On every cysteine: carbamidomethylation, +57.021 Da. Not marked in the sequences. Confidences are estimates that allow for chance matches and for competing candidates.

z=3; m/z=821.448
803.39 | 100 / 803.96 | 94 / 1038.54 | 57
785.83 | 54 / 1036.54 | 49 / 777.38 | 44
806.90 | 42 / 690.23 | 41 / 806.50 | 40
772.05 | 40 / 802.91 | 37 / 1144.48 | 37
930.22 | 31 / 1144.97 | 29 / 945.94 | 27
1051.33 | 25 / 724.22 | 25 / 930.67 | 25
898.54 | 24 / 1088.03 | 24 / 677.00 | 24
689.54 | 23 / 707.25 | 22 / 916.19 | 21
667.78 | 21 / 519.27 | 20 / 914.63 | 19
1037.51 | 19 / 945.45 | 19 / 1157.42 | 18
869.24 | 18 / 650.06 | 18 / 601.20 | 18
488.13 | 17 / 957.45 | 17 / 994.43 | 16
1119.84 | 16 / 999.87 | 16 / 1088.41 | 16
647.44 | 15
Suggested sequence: MLESILANEGVVGLYSGLSAAVLR (confidence 0.60)
Neutral mass: 2461.322 Da
Annotated peaks: 945.45 is y19(2+); 1036.54 is y10; 1037.51 is y10+i; 1038.54 is b21(2+); 1088.03 is b22(2+); 1144.48 is b23(2+); 1157.42 is b11 or y23-H2O(2+)

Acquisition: Biological source: Saccharomyces cerevisiae. Recorded for this sample: material: Rad3-protein A immunoprecipitate (TFIIH) from whole-cell extract; medium: CSM minus leucine; extract: IgG pull-down, TEV elution, trypsin digest. Protein digestion was performed with trypsin. Measured on Orbitrap Eclipse. MS2 resolution: low (0.5 m/z tolerance).